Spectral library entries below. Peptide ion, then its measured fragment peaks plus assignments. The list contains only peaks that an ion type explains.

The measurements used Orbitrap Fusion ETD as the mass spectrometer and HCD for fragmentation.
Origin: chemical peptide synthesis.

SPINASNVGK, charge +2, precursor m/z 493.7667
129.102 / 0.07 [y(1)-H2O] | 130.086 / 0.03 [y(1)-NH3] | 147.112 / 0.05 [y(1)] | 157.097 / 0.41 [a(2)] | 183.149 / 0.20 [internal PI-CO] |
185.092 / 0.38 [b(2)] | 186.093 / 0.01 [b(2) M+1] | 186.123 / 0.04 [y(2)-H2O] | 204.134 / 0.19 [y(2)] | 211.144 / 0.09 [internal PI] |
228.135 / 0.02 [internal IN] | 273.118 / 0.02 [internal NAS] | 280.164 / 0.06 [b(3)-H2O] | 298.176 / 0.09 [b(3)] | 299.174 / 0.01 [internal INA] |
303.201 / 0.06 [y(3)] | 325.189 / 0.05 [internal PIN] | 387.162 / 0.03 [internal NASN] | 395.192 / 0.03 [b(4)-NH3] | 401.726 / 0.03 [y(8)++] |
412.220 / 0.07 [b(4)] | 417.243 / 0.06 [y(4)] | 441.738 / 0.03 [y(9)-NH3++] | 450.250 / 0.57 [y(9)++] | 455.256 / 0.01 [a(5)] |
466.233 / 0.02 [b(5)-NH3] | 483.254 / 0.05 [b(5)] | 484.761 / 0.05 [precursor-H2O++] | 485.254 / 0.12 [precursor-NH3++] | 487.246 / 0.01 [y(5)-NH3] |
504.277 / 0.19 [y(5)] | 575.314 / 0.27 [y(6)] | 666.319 / 0.01 [b(7)-H2O] | 671.343 / 0.02 [y(7)-H2O] | 672.327 / 0.09 [y(7)-NH3] |
684.328 / 0.03 [b(7)] | 689.356 / 1.00 [y(7)] | 766.372 / 0.01 [b(8)-NH3] | 783.401 / 0.02 [b(8)] | 785.416 / 0.03 [y(8)-NH3] |
802.440 / 0.51 [y(8)] | 899.486 / 0.03 [y(9)]
ID confidence: almost certain, 99%